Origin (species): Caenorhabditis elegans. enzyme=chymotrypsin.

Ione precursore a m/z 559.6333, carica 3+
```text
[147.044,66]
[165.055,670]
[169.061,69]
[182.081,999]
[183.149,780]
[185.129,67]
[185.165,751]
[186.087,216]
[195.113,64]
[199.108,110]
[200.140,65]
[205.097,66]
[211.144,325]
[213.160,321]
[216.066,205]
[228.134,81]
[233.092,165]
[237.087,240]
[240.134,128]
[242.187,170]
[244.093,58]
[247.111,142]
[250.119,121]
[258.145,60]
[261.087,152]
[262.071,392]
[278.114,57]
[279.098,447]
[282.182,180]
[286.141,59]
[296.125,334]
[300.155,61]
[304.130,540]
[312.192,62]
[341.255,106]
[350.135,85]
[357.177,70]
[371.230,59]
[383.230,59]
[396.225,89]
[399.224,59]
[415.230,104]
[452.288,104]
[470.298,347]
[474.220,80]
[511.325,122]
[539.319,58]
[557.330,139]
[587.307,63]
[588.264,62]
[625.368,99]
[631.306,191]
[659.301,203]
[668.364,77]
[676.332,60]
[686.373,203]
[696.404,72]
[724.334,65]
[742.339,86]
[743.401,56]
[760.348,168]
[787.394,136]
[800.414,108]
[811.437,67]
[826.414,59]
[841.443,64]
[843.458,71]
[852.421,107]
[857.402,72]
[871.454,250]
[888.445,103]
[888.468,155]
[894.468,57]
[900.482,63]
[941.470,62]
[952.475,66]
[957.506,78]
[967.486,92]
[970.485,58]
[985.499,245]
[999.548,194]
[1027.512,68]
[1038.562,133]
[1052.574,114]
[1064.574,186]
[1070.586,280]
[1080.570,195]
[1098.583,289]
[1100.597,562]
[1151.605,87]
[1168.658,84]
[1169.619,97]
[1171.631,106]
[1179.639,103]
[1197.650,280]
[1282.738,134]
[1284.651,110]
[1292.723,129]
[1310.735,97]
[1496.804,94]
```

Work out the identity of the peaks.
y1 182.081, y2 296.125, b2 213.160, b3 341.255, b4 470.298, b5 557.330, b6 686.373, b7 743.401, b8 800.414, b9 871.454, b10 999.548, b11 1100.597, b12 1197.650, b13 1310.735, y2-H2O 278.114, y2-NH3 279.098, y3-NH3 350.135, b4-H2O 452.288, b5-H2O 539.319, b6-H2O 668.364, b12-H2O 1179.639, b13-H2O 1292.723, a2 185.165, a9 843.458, a13 1282.738, int. GGA 186.087, int. EGG 244.093, int. PIA 282.182, int. TPI 312.192, int. LKE 371.230, int. TPIA 383.230, int. PIAN 396.225, int. KESE 474.220

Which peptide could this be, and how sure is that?
VLKESEGGAKTPIANY
Confidence in the match: very strong

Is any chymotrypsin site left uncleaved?
The missed-cleavage count is 1, with no cut after L2.